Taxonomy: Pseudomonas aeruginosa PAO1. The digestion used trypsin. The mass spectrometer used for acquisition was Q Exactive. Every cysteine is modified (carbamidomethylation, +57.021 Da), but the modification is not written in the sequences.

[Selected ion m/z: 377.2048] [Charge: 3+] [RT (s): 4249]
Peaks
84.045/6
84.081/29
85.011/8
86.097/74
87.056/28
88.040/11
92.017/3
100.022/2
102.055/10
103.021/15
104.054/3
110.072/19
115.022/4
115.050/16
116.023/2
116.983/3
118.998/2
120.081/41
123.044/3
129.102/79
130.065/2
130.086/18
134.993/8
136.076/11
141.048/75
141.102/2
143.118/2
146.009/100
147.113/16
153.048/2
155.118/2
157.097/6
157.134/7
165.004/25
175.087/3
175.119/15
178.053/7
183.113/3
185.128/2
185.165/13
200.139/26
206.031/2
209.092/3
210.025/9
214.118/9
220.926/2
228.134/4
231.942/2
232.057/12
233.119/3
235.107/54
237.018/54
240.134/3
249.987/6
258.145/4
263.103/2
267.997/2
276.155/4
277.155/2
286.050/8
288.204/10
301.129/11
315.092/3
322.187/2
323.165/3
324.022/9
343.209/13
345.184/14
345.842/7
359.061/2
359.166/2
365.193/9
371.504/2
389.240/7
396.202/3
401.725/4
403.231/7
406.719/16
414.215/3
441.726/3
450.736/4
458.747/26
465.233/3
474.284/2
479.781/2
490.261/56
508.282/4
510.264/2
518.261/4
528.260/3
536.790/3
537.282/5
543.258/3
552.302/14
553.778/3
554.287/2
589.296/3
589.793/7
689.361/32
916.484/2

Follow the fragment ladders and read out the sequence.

Precursor m/z 377.2048, charge 3+, neutral mass 1128.593 Da.

y series, C-terminal residue first, counted from water plus a proton (19.018):
y1 147.113: +128.095 = K
y2 276.155: +129.042 = E
y3 389.240: +113.085 = L/I
y4 552.302: +163.062 = Y
y5 689.361: +137.059 = H
y7 916.484: +227.123 = tentatively A + R, or L/I + N, or Q + V, order unknown
Gap from the last y ion to MH+: 213.12 = tentatively G + R, or N + V, order unknown

b series, N-terminal end first, starting from the mass of a proton (1.007):
b? 115.050: +114.043 = a mass that would fit N, or G + G
b? 214.118: +99.068 = V

Putting the steps together: (114.043 Da)V(227.123 Da)HYLEK. This is not a full sequence. Any L could be I.

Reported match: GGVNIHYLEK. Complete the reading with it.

Gap 114.043 -> GG (114.043)
Gap 227.123 -> NI (227.127)
Peptide mass: 1128.593 Da (calculated).

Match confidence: 99%
Peak assignments: 129.102: y1-H2O; 86.097: imm(L/I); 689.361: y5; 84.081: imm(K-NH3); 87.056: a2; 458.747: y7 2+; 110.072: imm(H); 130.086: y1-NH3; 147.113: y1; 115.050: b2; 552.302: y4; 345.184: y5 2+; 136.076: imm(Y); 102.055: imm(E); 214.118: b3; 365.193: int NIH; 389.240: y3; 84.045: imm(E-H2O); 276.155: y2; 258.145: y2-H2O; 508.282: y8 2+; 401.725: y6 2+; 414.215: int IHY; 536.790: y9 2+; 528.260: int NIHY; 543.258: int HYLE; 916.484: y7